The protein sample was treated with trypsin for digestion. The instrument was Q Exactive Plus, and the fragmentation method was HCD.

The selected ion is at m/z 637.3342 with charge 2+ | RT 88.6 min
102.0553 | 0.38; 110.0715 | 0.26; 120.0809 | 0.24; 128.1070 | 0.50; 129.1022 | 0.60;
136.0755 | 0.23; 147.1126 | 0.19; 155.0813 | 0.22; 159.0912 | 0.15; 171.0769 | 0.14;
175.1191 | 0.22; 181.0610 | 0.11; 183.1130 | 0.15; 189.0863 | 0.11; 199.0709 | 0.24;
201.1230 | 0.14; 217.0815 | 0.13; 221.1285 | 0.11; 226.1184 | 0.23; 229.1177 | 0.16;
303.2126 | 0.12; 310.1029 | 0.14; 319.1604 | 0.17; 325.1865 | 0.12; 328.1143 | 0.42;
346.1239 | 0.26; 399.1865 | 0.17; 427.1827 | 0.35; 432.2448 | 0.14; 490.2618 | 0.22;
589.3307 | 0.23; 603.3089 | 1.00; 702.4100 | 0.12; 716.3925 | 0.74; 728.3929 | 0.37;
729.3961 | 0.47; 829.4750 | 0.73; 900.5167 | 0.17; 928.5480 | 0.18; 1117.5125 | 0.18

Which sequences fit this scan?
* ESEVLIGNLGDK, 99%

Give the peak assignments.
a1	102.0553
y1-H2O	129.1022
y1	147.1126
a2	189.0863
b2-H2O	199.0709
int EV-CO	201.1230
b2	217.0815
int EV	229.1177
y3	319.1604
b3-H2O	328.1143
b3	346.1239
b4-H2O	427.1827
y4	432.2448
y6	603.3089
y7	716.3925
y8	829.4750
y9	928.5480

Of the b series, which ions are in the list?
b2 and b3.

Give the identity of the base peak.
Ion: y6. m/z: 603.3089. Corresponds to the last 6 residues (GNLGDK), charge 1+.